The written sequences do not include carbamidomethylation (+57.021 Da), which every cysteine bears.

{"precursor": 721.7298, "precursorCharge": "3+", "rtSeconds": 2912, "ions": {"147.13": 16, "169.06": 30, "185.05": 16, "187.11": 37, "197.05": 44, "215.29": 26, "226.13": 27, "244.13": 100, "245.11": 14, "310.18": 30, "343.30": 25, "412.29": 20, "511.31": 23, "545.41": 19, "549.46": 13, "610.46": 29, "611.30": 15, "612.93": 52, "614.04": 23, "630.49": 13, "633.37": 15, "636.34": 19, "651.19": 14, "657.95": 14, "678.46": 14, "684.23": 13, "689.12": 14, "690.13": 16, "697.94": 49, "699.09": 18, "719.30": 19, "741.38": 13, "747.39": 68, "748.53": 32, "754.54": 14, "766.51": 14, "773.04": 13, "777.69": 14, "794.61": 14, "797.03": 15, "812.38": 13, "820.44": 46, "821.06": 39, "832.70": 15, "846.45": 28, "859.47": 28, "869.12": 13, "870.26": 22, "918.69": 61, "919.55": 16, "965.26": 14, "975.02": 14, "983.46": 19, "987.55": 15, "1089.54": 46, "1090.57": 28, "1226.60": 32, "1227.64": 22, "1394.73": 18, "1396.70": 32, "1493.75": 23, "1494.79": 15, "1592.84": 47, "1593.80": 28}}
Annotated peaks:
mz,ion
147.13,y1 +K
244.13,y2 +P
343.30,y3 +V
1089.54,y9
545.41,y9++
1226.60,y10 +H
820.44,y14++
870.26,y15++ +V
918.69,y16++ +P
612.93,y16+++
975.02,y17++ +I
684.23,y18+++ +T
215.29,b2 +LT
651.19,b12++
1592.84,b14 +YE
797.03,b14++
226.13,y2-H2O
846.45,y7-NH3
197.05,b2-H2O
310.18,b3-H2O
187.11,a2
1090.57,y9 iso1
1227.64,y10 iso1
1593.80,b14 iso1
Best match: LTIPVTNVVHPEYEEVVPK (0.99)
PTMs: none
Chemical formula: C100H159N23O30
Monoisotopic mass: 2162.1623 Da
Error: +2.4 ppm
Bonds covered: 12 of 18
Neutral mass: 2162.168 Da
Order not fixed by the main ion series: T6-V9, P11-E12, Y13-E14, E15-V16

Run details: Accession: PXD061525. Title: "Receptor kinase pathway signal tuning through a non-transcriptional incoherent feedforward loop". The sample was prepared from Arabidopsis thaliana. The study asks how CLE45 peptide signalling through the receptor kinase BAM3 regulates its downstream effector MAKR5 in Arabidopsis vascular development. MAKR5-GFP was immunoprecipitated from wild-type or bam3-2 backgrounds after mock or CLE45 treatment in three experiments (roots, seedlings, VISUAL-assay cotyledons). Interactors and MAKR5 phosphorylation were analysed by LC-MS/MS. Sample conditions: treatment: CLE45 peptide; material: roots; dose: 20 nM; time: 3 h treatment; extract: anti-GFP immunoprecipitate, gel lane 15-250 kDa. Enzyme used for proteolysis: trypsin. What were the spectra measured on? Orbitrap Fusion. Fragment m/z values are accurate only to about 0.5.